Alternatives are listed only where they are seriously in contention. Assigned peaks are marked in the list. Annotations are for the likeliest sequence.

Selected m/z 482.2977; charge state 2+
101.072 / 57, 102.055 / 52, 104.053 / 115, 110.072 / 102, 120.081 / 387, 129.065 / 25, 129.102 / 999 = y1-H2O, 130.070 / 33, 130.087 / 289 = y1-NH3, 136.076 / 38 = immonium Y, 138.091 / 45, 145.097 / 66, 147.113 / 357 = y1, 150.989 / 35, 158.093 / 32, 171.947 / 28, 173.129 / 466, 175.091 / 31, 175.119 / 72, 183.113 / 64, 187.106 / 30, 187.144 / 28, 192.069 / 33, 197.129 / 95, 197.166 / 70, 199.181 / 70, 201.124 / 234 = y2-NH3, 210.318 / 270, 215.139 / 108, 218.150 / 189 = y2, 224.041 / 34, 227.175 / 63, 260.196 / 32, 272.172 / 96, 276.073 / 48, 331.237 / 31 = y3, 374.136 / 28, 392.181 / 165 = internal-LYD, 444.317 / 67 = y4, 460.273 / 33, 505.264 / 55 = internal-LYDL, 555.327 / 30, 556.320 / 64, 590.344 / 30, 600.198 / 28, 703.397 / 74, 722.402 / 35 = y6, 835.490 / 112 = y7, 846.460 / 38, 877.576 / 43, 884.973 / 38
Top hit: KLYDLIAK
P(correct): 99%
Mass error: +0.8 ppm; Bonds covered: 6 of 7; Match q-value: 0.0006; From protein: DNA topoisomerase 3 (topB, P96583); Protein's organism: Bacillus subtilis; Measured neutral mass: 962.581 Da

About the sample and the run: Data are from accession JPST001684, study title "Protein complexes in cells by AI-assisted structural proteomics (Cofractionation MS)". In terms of species, the sample is from Bacillus subtilis subsp. subtilis str. 168. B. subtilis 168 cells crosslinked in cell with DSSO or untreated, lysed, native size-exclusion co-fractionation, trypsin digestion, C18 cleanup; label-free LC-MS/MS on Q Exactive HF with Ultimate 3000, 90 min gradient; MaxQuant peak lists. Conditions of this sample: strain: 168. Digestion enzyme: trypsin.